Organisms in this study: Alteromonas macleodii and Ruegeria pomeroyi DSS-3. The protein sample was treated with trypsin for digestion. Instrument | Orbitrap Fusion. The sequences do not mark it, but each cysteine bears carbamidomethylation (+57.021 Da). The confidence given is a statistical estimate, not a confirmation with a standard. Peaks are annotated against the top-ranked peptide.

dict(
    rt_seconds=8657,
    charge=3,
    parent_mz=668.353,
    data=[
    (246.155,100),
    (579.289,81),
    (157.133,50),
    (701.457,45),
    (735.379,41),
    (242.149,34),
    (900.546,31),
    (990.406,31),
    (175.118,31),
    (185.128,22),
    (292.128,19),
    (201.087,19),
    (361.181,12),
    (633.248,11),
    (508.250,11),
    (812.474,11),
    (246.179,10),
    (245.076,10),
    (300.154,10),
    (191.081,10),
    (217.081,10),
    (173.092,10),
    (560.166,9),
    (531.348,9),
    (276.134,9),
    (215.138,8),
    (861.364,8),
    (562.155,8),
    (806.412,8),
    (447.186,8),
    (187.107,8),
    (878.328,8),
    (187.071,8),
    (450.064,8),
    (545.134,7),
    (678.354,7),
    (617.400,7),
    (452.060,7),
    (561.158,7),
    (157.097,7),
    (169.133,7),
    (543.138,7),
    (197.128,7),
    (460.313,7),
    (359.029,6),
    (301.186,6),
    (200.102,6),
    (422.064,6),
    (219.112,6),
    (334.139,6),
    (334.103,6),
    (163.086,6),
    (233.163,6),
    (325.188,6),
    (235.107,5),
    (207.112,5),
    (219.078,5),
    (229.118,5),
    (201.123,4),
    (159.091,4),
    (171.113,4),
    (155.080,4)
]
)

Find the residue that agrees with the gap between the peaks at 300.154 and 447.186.
The residue matching the gap of 147.032 is methionine (M) with oxidation, residue mass 147.035.

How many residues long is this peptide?
It has 19 residues.

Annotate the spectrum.
a2+ 201.123
b2+ 229.118
GLA internal 242.149
y2+ 246.179
b3+ 300.154
DAM(ox) internal 334.103
b4+ 447.186
y4+ 460.313
y5+ 531.348
b6+ 633.248
y7+ 701.457
y8-NH3+ 812.474
b8+ 861.364
y9+ 900.546
b9+ 990.406

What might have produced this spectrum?
IDAM(ox)GEIDEIAQGLATIVK [99%]